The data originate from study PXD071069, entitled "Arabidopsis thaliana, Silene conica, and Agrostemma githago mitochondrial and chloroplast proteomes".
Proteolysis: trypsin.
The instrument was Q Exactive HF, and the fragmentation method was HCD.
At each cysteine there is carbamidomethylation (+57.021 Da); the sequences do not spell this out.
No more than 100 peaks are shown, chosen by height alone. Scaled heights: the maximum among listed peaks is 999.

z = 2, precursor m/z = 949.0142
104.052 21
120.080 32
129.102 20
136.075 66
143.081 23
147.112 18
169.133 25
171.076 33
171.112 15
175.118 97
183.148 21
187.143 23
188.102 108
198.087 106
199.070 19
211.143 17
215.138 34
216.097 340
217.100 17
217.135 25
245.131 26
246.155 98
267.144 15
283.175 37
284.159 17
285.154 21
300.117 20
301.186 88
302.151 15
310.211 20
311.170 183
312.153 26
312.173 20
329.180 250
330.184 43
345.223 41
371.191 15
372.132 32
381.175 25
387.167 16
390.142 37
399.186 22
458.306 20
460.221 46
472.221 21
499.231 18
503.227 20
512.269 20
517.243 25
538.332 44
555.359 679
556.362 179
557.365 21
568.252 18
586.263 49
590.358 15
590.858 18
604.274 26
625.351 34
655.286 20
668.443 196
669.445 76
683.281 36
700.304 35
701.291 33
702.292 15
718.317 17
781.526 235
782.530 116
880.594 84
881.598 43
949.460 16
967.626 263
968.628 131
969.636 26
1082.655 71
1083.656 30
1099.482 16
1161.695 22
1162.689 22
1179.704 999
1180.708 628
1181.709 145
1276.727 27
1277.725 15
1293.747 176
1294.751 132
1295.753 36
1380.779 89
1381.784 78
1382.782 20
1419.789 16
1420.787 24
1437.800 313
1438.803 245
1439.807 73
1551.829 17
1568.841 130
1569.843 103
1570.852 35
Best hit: NTLMGSNPDSVLLPLVAR
Match confidence: high
Close rivals: n/a
Modifications: none
Molecular formula: C82H141N23O26S
Theoretical neutral mass: 1896.0139 Da
Observed mass: 1896.014 Da
Annotated peaks:
1179.70 y11
555.36 y5
1180.71 y11+i
216.10 b2
1437.80 y14
967.63 y9
329.18 b3
1438.80 y14+i
781.53 y7
668.44 y6
311.17 b3-H2O
556.36 y5+i
1293.75 y12
1181.71 y11+2i
1294.75 y12+i
968.63 y9+i
1568.84 y15
782.53 y7+i
188.10 a2
198.09 b2-H2O
1569.84 y15+i
246.16 y2
175.12 y1
1380.78 y13
301.19 a3
880.59 y8
1381.78 y13+i
669.45 y6+i
1439.81 y14+2i
1082.66 y10
586.26 b6-H2O
460.22 b4
538.33 y5-NH3
330.18 b3+i
881.60 y8+i
345.22 y3
390.14 int(MGSN)
1295.75 y12+2i
1570.85 y15+2i
700.30 b7-H2O
625.35 int(PDSVLL)
215.14 int(TL)
701.29 b7-NH3
1083.66 y10+i
1276.73 y12-NH3
604.27 b6
969.64 y9+2i
245.13 int(LM)
312.15 b3-NH3
517.24 b5
217.14 int(LM-CO)
1420.79 y14-H2O+i
187.14 int(TL-CO)
399.19 int(PDSV)
1162.69 y11-H2O+i
1161.70 y11-H2O
183.15 int(LP-CO)
557.37 y5+2i
104.05 immonium M
512.27 int(PDSVL)
312.17 b3-H2O+i
458.31 y4
310.21 int(PLV)
300.12 int(PDS)
1382.78 y13+2i
199.07 b2-NH3
499.23 b5-H2O
590.86 y11(2+)+i
217.10 b2+i
211.14 int(LP)
718.32 b7
1419.79 y14-H2O
171.11 int(VA)
302.15 int(LMG)
590.36 y11(2+)
702.29 b7-NH3+i
1277.73 y12-NH3+i